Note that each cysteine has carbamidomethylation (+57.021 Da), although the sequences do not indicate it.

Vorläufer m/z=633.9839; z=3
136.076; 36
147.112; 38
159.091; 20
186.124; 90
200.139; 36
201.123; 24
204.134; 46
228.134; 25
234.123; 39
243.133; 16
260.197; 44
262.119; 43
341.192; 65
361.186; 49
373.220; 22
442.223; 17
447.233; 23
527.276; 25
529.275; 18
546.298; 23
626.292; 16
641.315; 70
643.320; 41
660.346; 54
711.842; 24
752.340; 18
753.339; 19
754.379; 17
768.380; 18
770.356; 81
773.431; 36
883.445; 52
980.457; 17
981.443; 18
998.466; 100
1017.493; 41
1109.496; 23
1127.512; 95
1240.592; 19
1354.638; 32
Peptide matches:
#1 GKNFVNIEDLENWHGK (0.99)
Theoretical neutral mass: 1898.9275 Da
Matched intensity: 86%
Bonds covered: 13 of 15
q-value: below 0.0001
Protein: transketolase (100115215, A0A7M7G1J0)
Species: Nasonia vitripennis
Neutral mass: 1898.930 Da
Order not shown by the fragments: G1-K2, N3-F4
Ions assigned: 147.112 is y1 | 159.091 is imm(W) | 186.124 is b2 | 200.139 is internal NI-28 | 204.134 is y2 | 228.134 is internal NI | 234.123 is internal NF-28 | 243.133 is internal IE | 262.119 is internal NF | 341.192 is y3 | 361.186 is internal NFV | 442.223 is y7^2 | 447.233 is b4 | 527.276 is y4 | 529.275 is b5-17 | 546.298 is b5 | 641.315 is y5 | 643.320 is b6-17 | 660.346 is b6 | 752.340 is y6-18 | 753.339 is y6-17 | 770.356 is y6 | 773.431 is b7 | 883.445 is y7 | 980.457 is y8-18 | 981.443 is y8-17 | 998.466 is y8 | 1017.493 is b9 | 1109.496 is y9-18 | 1127.512 is y9 | 1240.592 is y10 | 1354.638 is y11

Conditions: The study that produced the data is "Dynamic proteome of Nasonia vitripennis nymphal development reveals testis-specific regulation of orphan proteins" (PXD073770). The sample analysed here came from Nasonia vitripennis. For digestion, trypsin was used. Tandem mass spectra were obtained on Q Exactive HF.